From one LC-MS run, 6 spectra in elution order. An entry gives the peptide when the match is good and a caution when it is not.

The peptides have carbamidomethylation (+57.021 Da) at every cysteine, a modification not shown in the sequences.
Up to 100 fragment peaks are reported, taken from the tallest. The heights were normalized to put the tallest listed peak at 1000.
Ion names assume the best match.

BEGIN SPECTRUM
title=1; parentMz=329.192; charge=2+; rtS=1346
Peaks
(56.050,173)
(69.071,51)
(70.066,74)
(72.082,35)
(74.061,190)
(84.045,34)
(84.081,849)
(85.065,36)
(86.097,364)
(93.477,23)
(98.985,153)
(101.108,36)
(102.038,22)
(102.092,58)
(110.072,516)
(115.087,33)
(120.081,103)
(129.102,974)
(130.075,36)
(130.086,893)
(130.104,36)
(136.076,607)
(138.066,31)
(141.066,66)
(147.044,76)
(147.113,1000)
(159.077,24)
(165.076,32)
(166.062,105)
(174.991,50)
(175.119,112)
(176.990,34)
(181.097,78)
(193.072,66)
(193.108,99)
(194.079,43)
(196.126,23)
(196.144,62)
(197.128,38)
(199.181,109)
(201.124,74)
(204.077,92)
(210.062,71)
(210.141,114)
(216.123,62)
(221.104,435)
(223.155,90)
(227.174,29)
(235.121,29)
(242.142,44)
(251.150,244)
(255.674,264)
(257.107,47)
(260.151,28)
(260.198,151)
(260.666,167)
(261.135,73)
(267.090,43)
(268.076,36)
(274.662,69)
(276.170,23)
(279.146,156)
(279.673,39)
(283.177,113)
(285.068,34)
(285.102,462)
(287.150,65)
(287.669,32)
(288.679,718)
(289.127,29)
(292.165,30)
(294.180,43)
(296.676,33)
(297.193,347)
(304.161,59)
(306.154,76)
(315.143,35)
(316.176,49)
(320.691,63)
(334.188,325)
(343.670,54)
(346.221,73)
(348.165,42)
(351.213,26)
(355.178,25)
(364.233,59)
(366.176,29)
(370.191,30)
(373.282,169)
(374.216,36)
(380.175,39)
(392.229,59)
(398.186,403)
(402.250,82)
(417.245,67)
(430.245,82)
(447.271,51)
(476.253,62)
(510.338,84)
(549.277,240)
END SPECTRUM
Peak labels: no ion series assigned
ID: unidentified

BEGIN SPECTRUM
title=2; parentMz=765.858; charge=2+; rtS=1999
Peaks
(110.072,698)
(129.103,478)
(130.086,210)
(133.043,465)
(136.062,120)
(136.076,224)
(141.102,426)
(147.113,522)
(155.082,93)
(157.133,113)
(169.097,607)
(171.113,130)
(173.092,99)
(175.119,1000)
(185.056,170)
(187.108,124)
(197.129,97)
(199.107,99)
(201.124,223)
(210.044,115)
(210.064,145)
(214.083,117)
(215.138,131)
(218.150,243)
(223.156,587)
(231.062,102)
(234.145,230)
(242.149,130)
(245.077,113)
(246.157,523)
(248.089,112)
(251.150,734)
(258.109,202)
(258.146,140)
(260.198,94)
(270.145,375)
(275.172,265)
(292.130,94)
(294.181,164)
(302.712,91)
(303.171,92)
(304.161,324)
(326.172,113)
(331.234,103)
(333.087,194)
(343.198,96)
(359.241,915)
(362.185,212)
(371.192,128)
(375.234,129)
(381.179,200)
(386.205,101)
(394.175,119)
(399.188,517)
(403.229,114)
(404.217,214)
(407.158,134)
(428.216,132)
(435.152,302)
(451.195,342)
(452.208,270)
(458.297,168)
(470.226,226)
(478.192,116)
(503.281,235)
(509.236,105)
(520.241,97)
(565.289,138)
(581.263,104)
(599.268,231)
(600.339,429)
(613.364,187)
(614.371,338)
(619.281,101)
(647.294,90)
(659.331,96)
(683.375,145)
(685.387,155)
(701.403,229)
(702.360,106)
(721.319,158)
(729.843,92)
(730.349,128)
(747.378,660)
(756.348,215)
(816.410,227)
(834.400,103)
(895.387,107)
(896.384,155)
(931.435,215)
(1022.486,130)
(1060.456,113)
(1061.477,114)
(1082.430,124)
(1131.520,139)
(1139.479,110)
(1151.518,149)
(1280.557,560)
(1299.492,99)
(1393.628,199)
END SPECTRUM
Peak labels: 175.119: y1 +R; 246.157: y2 +A; 721.319: y7; 834.400: y8 +I; 1022.486: y10 +ST; 1151.518: y11 +E; 1280.557: y12 +E; 1393.628: y13 +L; 251.150: b2 +HL; 509.236: b4 +EE; 362.185: b3-H2O; 223.156: a2; 258.146: int(IGS); 110.072: Imm-H
ID: HLEESTIGSESDAR
Estimated confidence: 0.98
Not ruled out: -
Calculated monoisotopic mass: 1529.6958 Da; Matched intensity: 24%; Order not shown by the fragments: S5-T6, G8-D12

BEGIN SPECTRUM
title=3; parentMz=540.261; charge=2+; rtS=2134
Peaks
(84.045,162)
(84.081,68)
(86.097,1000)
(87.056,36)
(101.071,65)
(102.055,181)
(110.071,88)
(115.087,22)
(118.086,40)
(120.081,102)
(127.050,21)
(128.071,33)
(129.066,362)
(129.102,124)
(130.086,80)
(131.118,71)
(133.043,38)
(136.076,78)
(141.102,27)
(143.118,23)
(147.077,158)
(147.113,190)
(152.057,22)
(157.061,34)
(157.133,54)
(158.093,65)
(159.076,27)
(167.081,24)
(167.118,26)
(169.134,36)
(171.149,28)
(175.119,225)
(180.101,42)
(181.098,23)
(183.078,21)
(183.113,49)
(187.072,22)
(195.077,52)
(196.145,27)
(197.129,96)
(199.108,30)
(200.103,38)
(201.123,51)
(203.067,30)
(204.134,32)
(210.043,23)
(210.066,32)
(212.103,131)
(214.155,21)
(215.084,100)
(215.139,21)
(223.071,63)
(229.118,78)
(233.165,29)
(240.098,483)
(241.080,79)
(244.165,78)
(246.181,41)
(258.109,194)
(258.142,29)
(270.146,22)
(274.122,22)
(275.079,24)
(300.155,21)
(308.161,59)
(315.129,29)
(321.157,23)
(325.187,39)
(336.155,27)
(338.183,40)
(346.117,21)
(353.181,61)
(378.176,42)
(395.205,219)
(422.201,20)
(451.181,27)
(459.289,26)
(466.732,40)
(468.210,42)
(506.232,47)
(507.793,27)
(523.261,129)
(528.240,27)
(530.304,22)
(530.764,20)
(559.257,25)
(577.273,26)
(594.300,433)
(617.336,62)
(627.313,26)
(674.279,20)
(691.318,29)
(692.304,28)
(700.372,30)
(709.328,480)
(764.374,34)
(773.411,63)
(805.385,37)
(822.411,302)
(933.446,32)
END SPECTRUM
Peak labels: no ion series assigned
ID: no peptide assigned

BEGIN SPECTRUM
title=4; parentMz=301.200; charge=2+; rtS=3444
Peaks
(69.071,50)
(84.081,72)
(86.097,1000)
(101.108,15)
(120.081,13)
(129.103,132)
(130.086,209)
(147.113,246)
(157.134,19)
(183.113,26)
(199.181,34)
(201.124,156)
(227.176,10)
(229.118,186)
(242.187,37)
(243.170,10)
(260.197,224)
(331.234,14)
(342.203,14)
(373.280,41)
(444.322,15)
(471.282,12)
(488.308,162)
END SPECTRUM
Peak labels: no ion series assigned
ID: not identified

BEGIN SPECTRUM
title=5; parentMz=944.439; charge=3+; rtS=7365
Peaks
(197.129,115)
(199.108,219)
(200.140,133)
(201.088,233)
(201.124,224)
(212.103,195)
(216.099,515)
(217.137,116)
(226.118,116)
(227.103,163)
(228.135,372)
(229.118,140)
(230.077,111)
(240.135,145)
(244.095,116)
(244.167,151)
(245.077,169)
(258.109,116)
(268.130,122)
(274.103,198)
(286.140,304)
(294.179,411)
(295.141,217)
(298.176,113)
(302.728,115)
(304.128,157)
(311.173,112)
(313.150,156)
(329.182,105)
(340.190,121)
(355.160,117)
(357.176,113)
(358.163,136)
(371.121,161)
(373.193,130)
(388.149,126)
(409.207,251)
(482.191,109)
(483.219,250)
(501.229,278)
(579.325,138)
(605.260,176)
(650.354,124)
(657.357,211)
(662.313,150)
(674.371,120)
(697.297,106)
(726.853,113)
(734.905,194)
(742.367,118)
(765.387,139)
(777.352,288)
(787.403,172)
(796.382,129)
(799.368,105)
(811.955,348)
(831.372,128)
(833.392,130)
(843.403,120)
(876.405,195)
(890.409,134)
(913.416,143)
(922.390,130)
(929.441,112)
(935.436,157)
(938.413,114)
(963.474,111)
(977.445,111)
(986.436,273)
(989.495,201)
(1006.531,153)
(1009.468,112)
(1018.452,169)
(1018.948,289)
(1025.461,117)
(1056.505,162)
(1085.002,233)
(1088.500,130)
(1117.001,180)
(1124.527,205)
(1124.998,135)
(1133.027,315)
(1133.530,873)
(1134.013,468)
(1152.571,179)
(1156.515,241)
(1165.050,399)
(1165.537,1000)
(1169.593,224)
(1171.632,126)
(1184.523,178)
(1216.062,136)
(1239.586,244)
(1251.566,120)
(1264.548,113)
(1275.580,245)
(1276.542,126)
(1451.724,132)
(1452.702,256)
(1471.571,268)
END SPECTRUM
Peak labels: no ion series assigned
ID: no peptide assigned

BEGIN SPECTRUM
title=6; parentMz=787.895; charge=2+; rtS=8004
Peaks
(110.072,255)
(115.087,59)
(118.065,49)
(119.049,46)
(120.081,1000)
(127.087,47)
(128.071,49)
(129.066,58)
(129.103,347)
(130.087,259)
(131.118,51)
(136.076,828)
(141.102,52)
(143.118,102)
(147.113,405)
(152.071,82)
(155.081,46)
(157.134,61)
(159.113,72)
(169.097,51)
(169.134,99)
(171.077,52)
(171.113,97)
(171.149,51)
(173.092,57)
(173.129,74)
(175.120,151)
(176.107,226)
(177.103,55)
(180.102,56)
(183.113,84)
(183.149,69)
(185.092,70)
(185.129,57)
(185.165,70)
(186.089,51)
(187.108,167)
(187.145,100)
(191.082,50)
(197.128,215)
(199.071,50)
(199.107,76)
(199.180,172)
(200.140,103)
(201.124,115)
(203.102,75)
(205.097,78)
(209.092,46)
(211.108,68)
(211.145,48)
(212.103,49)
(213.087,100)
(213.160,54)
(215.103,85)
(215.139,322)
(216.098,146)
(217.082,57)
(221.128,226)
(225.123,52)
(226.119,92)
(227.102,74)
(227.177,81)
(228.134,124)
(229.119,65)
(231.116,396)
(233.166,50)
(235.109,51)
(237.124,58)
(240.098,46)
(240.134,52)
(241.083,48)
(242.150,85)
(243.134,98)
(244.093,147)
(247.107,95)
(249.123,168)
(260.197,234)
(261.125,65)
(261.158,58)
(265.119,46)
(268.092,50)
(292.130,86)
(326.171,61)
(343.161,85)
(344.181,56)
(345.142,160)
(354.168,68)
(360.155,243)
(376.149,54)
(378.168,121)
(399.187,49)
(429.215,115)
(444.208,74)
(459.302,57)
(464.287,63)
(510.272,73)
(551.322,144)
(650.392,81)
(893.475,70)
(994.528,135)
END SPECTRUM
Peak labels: no ion series assigned
ID: unknown

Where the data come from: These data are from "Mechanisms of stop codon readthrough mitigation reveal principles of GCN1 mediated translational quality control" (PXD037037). The study covers Caenorhabditis elegans and Homo sapiens. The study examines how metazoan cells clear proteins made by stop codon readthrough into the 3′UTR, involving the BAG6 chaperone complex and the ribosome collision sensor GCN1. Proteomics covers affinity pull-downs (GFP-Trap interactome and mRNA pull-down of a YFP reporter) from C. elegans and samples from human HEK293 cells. enzyme=trypsin. MS2 spectra: HCD, acquired on Q Exactive HF.